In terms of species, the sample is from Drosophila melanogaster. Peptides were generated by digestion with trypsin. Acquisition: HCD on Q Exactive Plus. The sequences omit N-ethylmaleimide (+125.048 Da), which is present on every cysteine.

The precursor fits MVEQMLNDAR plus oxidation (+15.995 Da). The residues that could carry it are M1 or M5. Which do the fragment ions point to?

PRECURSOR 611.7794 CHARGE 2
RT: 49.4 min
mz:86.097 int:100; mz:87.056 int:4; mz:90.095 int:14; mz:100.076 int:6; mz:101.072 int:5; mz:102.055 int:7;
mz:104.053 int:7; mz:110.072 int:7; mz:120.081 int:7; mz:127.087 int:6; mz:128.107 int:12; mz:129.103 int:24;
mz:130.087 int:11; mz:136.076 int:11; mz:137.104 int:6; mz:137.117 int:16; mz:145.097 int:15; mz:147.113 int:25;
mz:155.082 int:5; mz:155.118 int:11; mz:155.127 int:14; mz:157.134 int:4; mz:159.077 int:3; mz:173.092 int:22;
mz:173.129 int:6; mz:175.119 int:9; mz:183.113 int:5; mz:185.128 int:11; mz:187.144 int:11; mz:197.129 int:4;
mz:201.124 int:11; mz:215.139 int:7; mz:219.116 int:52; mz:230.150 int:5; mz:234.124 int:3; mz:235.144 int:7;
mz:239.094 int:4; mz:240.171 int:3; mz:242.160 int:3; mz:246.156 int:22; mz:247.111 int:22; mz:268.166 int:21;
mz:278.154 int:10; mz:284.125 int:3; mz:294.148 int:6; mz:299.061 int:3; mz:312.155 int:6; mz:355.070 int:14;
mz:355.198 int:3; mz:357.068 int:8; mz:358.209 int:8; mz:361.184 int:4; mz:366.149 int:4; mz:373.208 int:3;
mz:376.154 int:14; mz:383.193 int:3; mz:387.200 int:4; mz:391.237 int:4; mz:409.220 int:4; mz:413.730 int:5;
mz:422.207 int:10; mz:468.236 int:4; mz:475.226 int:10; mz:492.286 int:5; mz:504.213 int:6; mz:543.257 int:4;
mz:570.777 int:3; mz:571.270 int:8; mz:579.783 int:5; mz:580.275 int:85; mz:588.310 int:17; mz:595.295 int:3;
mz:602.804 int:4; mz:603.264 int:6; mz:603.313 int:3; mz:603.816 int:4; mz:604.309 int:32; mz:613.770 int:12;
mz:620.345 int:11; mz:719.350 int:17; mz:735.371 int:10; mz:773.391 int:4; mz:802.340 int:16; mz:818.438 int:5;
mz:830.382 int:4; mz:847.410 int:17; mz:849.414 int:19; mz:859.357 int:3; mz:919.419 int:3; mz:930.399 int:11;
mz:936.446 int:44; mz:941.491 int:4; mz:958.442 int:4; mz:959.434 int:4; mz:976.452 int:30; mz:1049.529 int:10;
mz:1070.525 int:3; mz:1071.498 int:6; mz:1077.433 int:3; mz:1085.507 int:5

ion(s): b2 at 247.111, y7 at 847.410 and y8 at 976.452 | fits: M1 | does not fit: M5. Modified at M1: M(ox)VEQMLNDAR.

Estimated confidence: 0.90
Assigned peaks:
immonium L/I	86.097
immonium N	87.056
immonium Q	101.072
immonium E	102.055
immonium M	104.053
y1	175.119
b2-CH4SO	183.113
a2	219.116
y2	246.156
b2	247.111
b3-CH4SO	312.155
y3	361.184
b3	376.154
y4	475.226
b4	504.213
prec-CH4SO++	579.783
y5	588.310
prec-NH3++	603.264
y6	719.350
y7-NH3	830.382
y7	847.410
y8-H2O	958.442
y8-NH3	959.434
y8	976.452
Likely interfering peptide: ATISNDGATIMK [z=2] - y1 147.113, b2 173.092, y2 278.154, b4 373.208, y3 391.237, y4 492.286, y6 620.345, y7 735.371, y8 849.414, y9 936.446, y10 1049.529